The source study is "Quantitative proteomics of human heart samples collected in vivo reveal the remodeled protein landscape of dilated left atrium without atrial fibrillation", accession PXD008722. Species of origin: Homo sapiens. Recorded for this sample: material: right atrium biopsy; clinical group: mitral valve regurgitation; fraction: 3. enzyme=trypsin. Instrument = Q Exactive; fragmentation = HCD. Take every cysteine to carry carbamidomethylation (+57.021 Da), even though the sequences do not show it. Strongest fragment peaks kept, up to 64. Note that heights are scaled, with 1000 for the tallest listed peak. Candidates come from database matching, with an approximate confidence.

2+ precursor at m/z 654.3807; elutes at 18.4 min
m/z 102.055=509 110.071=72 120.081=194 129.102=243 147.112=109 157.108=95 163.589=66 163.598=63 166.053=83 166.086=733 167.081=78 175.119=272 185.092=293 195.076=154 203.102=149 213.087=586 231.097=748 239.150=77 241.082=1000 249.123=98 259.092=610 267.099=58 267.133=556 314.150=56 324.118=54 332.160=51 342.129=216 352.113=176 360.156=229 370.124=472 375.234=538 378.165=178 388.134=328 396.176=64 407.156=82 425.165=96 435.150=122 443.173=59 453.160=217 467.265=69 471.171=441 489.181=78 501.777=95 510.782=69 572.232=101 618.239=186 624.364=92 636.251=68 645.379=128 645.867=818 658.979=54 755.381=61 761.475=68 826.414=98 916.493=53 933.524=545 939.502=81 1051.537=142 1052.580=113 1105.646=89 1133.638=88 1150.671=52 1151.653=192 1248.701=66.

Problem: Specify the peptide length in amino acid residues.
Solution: Its length is 12 residues.

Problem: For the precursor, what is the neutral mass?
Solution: The value is 1306.747 Da, the product of (m/z − 1.00728) and 2.

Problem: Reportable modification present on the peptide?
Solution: Yes, it carries deamidation on N9.

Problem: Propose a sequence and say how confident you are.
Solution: RVLIAAHGN[+0.9840]SLR
Probability correct: 99%

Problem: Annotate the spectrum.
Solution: 645.867 [p-NH3^2], 933.524 [b9], 375.234 [y3], 175.119 [y1], 1151.653 [y11], 645.379 [p-H2O^2], 1052.580 [y10], 826.414 [y8], 157.108 [y1-H2O], 501.777 [b10-H2O^2], 1105.646 [a11], 1133.638 [b11], 939.502 [y9], 239.150 [b2-NH3], 110.071 [imm H], 467.265 [b9^2], 510.782 [b10^2], 761.475 [b7], 755.381 [y7], 916.493 [b9-NH3]

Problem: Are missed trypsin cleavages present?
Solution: Yes; the enzyme missed 1, after R1.

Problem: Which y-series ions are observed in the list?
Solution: y1, y3, y7, y8, y9, y10 and y11.

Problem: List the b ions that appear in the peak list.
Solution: b7, b9, b10 and b11.

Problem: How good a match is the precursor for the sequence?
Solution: Referenced to the computed m/z of 654.3808, the error is -0.1 ppm.